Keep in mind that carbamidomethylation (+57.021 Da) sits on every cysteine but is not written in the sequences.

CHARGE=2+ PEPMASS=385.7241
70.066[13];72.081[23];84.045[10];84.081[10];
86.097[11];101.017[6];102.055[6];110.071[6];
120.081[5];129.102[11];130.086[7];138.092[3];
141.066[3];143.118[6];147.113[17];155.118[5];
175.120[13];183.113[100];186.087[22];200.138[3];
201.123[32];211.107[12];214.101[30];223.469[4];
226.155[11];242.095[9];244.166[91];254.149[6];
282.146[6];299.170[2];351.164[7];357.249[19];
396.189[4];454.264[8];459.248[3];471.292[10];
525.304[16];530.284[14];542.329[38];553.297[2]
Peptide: EVANLPK (confidence 0.98)
Precursor mass error: +0.3 ppm
Backbone bonds with an ion: 5 of 6
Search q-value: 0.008
Precursor neutral mass: 769.434 Da
Order taken from the database: E1-V2
Peak identities:
70.07 → immonium P
72.08 → immonium V
84.05 → immonium E-H2O
84.08 → immonium K-NH3
86.10 → immonium L/I
102.06 → a1
129.10 → y1-H2O
130.09 → y1-NH3
147.11 → y1
186.09 → int AN
201.12 → a2
211.11 → b2-H2O
226.16 → y2-H2O
244.17 → y2
282.15 → b3-H2O
299.17 → int ANL
357.25 → y3
396.19 → b4-H2O
454.26 → y4-NH3
471.29 → y4
525.30 → y5-NH3
542.33 → y5

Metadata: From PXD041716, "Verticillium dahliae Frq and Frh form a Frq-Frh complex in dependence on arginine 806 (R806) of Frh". The sample material stems from Verticillium dahliae JR2. Recorded for this sample: strain: JR2; material: mycelium; medium: simulated xylem medium; time: 2 days; extract: GFP pull-down eluate. Digest: trypsin. The instrument in this experiment was Q Exactive HF. The peak lists were processed by MaxQuant, which moves fragments of known charge to their 1+ m/z.